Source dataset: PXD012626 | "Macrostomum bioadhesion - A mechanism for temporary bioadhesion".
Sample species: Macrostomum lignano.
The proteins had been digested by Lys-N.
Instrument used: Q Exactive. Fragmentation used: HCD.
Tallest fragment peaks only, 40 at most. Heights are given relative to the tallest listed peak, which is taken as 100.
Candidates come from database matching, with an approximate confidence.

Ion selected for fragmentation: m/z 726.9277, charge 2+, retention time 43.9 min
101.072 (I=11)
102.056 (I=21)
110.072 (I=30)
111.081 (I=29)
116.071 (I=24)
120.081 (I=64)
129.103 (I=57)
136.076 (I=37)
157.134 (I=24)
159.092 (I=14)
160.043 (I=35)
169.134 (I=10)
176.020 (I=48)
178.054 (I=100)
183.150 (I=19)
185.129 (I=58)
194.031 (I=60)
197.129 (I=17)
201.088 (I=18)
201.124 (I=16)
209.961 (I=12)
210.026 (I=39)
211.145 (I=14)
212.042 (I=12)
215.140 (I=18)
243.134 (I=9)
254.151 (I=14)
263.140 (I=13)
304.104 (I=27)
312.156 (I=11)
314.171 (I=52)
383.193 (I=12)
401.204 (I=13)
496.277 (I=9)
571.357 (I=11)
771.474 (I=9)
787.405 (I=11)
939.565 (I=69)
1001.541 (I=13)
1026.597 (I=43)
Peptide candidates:
1) LAEISPATVTVRVP | very strong, 99%
Calculated monoisotopic mass: 1451.8348 Da
Mass error: +4.2 ppm
Intensity explained: 33%
Bond coverage: 8 of 13
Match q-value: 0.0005
Order not fixed by the main ion series: L1-A2, P6-A7, T8-V9, T10-R12
Fragment ions:
ion	m/z
y_1+	116.071
y_2+	215.140
y_5+	571.357
y_7+	771.474
y_9+	939.565
y_10+	1026.597
b_2+	185.129
b_3+	314.171
y_2-H2O+	197.129
b_5-H2O+	496.277
a_2+	157.134
internal-AEIS	401.204
immonium E	102.056